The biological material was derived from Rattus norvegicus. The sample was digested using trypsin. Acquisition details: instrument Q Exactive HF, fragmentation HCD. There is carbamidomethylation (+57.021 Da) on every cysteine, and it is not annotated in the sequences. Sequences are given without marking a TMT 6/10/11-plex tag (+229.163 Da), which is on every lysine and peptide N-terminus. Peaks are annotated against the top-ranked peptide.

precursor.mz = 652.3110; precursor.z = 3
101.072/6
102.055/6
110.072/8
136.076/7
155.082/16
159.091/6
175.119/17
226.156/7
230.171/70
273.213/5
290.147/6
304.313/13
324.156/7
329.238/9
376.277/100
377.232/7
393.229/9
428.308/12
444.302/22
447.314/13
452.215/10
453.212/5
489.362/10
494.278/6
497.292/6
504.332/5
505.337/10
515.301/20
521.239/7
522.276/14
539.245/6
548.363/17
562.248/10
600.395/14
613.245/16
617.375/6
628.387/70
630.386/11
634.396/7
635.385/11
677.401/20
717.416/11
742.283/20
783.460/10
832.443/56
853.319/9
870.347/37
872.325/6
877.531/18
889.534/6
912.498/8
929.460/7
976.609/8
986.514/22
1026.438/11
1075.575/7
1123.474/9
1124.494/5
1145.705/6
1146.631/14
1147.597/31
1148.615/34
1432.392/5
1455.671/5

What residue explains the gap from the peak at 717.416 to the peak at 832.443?
Taking the difference yields 115.027, in agreement with aspartate (D), residue mass 115.027.

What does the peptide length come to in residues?
The peptide is 14 residues long.

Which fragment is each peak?
y1 +R = 175.119; y2 +D = 290.147; y3 +Y = 453.212; y4 +C = 613.245; y5 +E = 742.283; y6 +Q = 870.347; y8 +GV = 1026.438; y9 +P = 1123.474; y9++ = 562.248; b2 +TL = 444.302; b3 +W = 630.386; b4 +S = 717.416; b5 +D = 832.443; b7 +PG = 986.514; y6-NH3 = 853.319; imm Q = 101.072; imm E = 102.055; imm Y = 136.076; imm W = 159.091; whole tag = 230.171

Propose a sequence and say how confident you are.
1. TLWSDPGVQECYDR (firm)

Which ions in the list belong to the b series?
b2, b3, b4, b5 and b7.

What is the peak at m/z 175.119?
For m/z 175.119, the assignment is y1: the last residue (R), charge 1+.

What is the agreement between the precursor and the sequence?
The computed m/z is 652.3104; the error is therefore +0.9 ppm.

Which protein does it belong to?
Guanine nucleotide-binding protein subunit alpha-11 (Gna11, Q9JID2), residues 134 to 147.